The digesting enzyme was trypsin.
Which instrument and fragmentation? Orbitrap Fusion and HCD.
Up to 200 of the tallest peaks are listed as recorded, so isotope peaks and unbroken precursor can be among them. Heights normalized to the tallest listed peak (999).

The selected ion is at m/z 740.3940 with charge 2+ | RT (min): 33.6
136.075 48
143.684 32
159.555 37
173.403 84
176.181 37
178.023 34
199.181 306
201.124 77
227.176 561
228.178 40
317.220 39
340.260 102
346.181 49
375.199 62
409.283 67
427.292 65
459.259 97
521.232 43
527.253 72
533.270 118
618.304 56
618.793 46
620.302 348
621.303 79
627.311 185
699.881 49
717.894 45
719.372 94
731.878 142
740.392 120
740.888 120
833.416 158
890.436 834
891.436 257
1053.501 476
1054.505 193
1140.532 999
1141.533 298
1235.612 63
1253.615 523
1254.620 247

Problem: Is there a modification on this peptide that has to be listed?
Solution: No, none.

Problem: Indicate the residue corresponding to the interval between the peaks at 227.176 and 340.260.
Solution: The gap is 113.084, which matches leucine or isoleucine (L/I), residue mass 113.084.

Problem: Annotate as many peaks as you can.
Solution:
m/z 375.20: y4
m/z 533.27: y6 +GT
m/z 620.30: y7 +S
m/z 719.37: y8 +V
m/z 833.42: y9 +N
m/z 890.44: y10 +G
m/z 1053.50: y11 +Y
m/z 527.25: y11++
m/z 1140.53: y12 +S
m/z 1253.62: y13 +L
m/z 627.31: y13++
m/z 227.18: b2 +LL
m/z 340.26: b3 +L
m/z 427.29: b4 +S
m/z 1235.61: y13-H2O
m/z 618.30: y13-H2O++
m/z 618.79: y13-NH3++
m/z 409.28: b4-H2O
m/z 199.18: a2
m/z 731.88: p-NH3++
m/z 740.39: p++
m/z 201.12: internal LS
m/z 136.08: Y immonium
m/z 228.18: b2 M+1
m/z 621.30: y7 M+1
m/z 740.89: p++ M+1
m/z 891.44: y10 M+1
m/z 1054.51: y11 M+1
m/z 1141.53: y12 M+1
m/z 1254.62: y13 M+1

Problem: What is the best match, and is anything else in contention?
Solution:
1. LLLSYGNVSGTGGNK [very high, 99%]

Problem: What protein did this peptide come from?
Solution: DUF4232 domain-containing protein (FEAC_30090, A0A0D8FQ44), residues 170 to 184.

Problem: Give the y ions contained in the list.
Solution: y4, y6, y7, y8, y9, y10, y11, y12 and y13.